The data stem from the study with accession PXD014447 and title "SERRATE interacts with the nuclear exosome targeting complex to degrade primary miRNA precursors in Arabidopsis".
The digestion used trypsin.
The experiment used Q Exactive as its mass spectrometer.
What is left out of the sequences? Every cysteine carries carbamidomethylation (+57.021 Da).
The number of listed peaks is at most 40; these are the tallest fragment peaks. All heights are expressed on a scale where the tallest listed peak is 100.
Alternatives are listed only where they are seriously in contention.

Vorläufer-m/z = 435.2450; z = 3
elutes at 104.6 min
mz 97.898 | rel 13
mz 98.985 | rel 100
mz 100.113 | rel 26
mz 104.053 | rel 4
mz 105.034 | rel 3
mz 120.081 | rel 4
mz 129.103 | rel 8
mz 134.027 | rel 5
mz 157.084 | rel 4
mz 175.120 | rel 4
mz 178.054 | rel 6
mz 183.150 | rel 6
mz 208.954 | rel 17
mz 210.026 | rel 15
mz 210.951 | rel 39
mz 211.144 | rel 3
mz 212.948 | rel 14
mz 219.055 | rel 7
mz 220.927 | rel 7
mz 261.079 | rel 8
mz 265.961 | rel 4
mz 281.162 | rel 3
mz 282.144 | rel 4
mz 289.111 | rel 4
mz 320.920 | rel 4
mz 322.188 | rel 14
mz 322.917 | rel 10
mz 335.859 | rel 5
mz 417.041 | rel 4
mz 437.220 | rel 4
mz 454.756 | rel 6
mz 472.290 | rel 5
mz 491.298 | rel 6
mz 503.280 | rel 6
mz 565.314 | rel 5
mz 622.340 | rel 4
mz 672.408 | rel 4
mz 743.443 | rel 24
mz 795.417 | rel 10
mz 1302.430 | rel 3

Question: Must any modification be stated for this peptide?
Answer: No, there is none to report.

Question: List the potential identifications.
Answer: QGLPLMVKDFR (prob. 99%)

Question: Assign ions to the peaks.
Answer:
  175.120 y1
  322.188 y2
  437.220 y3
  565.314 y4
  795.417 y6
  454.756 y7(2+)
  503.280 y8(2+)
  335.859 y8(3+)
  281.162 b3-18
  282.144 b3-17
  491.298 b5-18
  622.340 b6-18
  104.053 imm. M
  120.081 imm. F